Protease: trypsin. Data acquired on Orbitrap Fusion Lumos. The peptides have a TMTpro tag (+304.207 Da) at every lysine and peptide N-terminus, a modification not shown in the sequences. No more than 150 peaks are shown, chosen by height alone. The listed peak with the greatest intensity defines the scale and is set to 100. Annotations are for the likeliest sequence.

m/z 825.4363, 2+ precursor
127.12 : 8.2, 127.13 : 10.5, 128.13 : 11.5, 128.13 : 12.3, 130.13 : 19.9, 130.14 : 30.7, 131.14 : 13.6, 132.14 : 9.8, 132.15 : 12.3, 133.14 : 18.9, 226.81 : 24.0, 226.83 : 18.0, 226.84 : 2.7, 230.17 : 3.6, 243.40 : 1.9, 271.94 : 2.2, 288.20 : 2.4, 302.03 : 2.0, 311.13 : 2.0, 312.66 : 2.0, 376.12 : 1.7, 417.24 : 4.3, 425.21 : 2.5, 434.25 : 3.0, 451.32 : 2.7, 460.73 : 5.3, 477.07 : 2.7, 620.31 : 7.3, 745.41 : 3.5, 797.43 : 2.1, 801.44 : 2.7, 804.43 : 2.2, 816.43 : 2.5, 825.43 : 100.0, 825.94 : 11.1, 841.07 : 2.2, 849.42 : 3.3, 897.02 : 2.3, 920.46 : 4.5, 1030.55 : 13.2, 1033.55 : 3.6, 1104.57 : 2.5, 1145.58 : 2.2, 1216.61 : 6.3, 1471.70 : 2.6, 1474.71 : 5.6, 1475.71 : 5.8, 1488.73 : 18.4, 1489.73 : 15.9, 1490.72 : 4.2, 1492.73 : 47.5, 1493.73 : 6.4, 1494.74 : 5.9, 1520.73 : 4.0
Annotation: 417.24 [y(3)+]; 801.44 [y(7)+]; 1030.55 [y(9)+]; 1145.58 [y(10)+]; 1216.61 [y(11)+]; 434.25 [b(1)+]; 620.31 [b(3)+]; 849.42 [b(5)+]; 920.46 [b(6)+]; 1033.55 [b(7)+]; 1104.57 [b(8)+]; 816.43 [p-H2O++]; 825.43 [p++]; 127.12 [tag reporter]; 127.13 [tag reporter]; 128.13 [tag reporter]; 128.13 [tag reporter]; 130.13 [tag reporter]; 130.14 [tag reporter]; 131.14 [tag reporter]; 132.14 [tag reporter]; 132.15 [tag reporter]; 133.14 [tag reporter]; 825.94 [p++ 13C]
First choice: EADTQAIAELER 0.99
Modifications: only the fixed ones
Theoretical neutral mass: 1648.8593 Da
Error: -0.7 ppm
Explained intensity: 61%
Species: Bdellovibrio bacteriovorus
Precursor neutral mass: 1648.858 Da
Order taken from the database: T4-Q5, L10-R12